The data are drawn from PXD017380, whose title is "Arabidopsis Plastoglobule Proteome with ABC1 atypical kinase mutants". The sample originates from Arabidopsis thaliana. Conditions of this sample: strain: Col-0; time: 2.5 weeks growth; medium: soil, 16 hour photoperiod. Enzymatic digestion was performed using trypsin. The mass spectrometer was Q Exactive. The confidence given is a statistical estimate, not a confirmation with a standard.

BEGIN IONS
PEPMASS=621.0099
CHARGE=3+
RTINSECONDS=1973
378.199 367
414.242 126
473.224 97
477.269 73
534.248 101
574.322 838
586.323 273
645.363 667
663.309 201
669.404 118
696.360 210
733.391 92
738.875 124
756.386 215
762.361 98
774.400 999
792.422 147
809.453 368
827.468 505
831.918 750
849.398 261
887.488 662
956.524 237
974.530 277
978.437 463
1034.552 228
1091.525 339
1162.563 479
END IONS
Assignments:
y4 378.199
y5 477.269
y6 574.322
y7 645.363
y8 774.400
y9 887.488
y10 1034.552
b5 586.323
b8 827.468
b8^2+ 414.242
b9 974.530
y8-H2O 756.386
b7-H2O 696.360
b8-H2O 809.453
b9-H2O 956.524
Proposed sequence: QIKDTGALFLEAPVSGSK
Certainty: 90%
Close rivals: n/a
Formula: C83H137N21O27
Monoisotopic mass: 1859.9993 Da
Error: +4.6 ppm
Share of listed intensity explained: 65%
Bond coverage: 8 of 17
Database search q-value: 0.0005
Neutral mass: 1860.008 Da